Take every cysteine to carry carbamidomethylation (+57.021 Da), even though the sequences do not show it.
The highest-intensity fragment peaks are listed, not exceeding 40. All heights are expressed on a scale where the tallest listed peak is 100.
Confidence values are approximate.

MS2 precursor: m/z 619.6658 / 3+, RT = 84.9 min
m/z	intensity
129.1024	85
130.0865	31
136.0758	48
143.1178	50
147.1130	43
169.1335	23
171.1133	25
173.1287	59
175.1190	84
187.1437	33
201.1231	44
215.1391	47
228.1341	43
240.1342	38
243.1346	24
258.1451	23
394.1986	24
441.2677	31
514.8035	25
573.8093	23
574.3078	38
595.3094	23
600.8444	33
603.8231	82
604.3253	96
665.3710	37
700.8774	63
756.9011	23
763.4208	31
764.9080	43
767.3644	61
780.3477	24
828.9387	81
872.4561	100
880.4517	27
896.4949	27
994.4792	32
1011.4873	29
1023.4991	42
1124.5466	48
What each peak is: 175.1190 y1 +R, 600.8444 y10++, 665.3710 y11++ +E, 700.8774 y12++ +A, 764.9080 y13++ +Q, 828.9387 y15++ +GA, 872.4561 y16++ +S, 201.1231 b2 +LS, 258.1451 b3 +G, 240.1342 b3-H2O, 173.1287 a2
Peptide matches:
- LSGAQAELALQEESVRR (secure)
Chemical formula: C77H133N25O28
Monoisotopic mass: 1855.9752 Da
Protein match: Rootletin (Crocc, Q8CJ40)
Species: Mus musculus
Measured neutral mass: 1855.976 Da

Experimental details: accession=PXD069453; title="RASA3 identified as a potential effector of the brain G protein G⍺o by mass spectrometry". Taxonomy: Mus musculus. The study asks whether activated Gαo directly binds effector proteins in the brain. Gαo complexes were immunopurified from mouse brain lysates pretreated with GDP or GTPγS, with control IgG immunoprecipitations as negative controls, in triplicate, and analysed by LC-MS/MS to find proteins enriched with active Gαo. Digestion enzyme: trypsin. The instrument used was Q Exactive Plus.